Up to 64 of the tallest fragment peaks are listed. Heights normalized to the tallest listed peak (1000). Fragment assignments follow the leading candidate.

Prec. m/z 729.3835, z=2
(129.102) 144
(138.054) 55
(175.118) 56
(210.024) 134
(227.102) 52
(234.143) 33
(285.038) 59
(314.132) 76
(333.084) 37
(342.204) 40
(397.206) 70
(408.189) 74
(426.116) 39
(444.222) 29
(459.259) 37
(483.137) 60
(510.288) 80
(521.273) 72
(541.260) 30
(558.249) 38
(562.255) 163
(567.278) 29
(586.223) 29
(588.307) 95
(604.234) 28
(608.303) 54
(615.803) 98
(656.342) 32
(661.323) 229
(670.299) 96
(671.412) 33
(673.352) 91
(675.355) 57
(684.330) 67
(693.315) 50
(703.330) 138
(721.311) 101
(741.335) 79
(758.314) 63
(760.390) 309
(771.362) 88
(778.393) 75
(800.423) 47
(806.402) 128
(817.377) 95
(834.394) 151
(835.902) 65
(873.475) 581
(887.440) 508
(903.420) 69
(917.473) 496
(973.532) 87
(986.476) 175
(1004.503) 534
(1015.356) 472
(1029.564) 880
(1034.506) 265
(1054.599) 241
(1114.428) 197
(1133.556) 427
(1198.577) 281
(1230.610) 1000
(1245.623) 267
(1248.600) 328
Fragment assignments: 129.10 (y(1)-H2O), 234.14 (y(2)), 314.13 (int(PES)), 397.21 (y(3)), 408.19 (int(PFY)), 510.29 (y(4)), 521.27 (int(PFYL)), 558.25 (int(PESPF)), 567.28 (y(9)++), 615.80 (y(10)++), 673.35 (y(5)), 721.31 (int(PESPFY)), 917.47 (y(7)), 1004.50 (y(8)), 1133.56 (y(9)), 1230.61 (y(10))
Candidates, best first:
* KVPESPFYLYSK: confident, 99%
Modifications: none | Elemental formula: C71H104N14O19 | Theoretical neutral mass: 1456.7602 Da | Bond coverage: 8 of 11 | Measured neutral mass: 1456.752 Da

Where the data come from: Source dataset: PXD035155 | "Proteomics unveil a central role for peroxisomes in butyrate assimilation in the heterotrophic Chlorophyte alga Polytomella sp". Derived from Polytomella sp. SAG 198.80. The sample: strain: SAG 198.80; material: cells; medium: HAP medium with acetate (1 gC/L); time: exponential growth phase. Protein cleavage by trypsin. Acquired on Q Exactive HF.